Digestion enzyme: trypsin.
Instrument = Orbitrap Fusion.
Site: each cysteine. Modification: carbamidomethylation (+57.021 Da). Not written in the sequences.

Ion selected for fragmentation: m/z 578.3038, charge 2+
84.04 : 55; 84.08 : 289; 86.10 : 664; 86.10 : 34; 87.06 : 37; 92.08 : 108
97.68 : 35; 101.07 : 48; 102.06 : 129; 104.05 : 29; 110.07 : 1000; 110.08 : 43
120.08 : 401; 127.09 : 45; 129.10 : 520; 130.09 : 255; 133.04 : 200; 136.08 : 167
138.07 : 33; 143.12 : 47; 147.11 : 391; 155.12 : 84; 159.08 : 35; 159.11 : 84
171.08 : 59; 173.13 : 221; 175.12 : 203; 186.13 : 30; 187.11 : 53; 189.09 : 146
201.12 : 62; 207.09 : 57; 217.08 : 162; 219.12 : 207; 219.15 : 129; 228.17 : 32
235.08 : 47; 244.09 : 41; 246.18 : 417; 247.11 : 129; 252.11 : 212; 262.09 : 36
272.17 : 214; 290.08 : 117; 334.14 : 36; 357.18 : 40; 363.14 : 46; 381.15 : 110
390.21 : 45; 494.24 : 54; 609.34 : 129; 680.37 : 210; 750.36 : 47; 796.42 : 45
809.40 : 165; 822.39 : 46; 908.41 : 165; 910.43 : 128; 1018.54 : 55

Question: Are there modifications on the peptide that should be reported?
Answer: No modifications to list.

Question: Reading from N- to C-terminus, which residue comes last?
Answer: Lysine, K.

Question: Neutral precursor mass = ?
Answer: Computed: 1154.593 Da. Method: (m/z − 1.00728) × 2.

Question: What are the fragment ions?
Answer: 84.04 = E-H2O immonium, 84.08 = K-NH3 immonium, 86.10 = L/I immonium, 87.06 = N immonium, 102.06 = E immonium, 110.07 = H immonium, 129.10 = y1-H2O, 130.09 = y1-NH3, 147.11 = y1, 228.17 = y2-H2O, 235.08 = b2-NH3, 246.18 = y2, 252.11 = b2, 357.18 = int(NEI), 363.14 = b3-H2O, 381.15 = b3, 494.24 = b4, 910.43 = b8, 1018.54 = y9

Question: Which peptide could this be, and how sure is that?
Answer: HNEISTLDVK
Posterior probability: 99%

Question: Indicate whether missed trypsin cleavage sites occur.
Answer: There are none.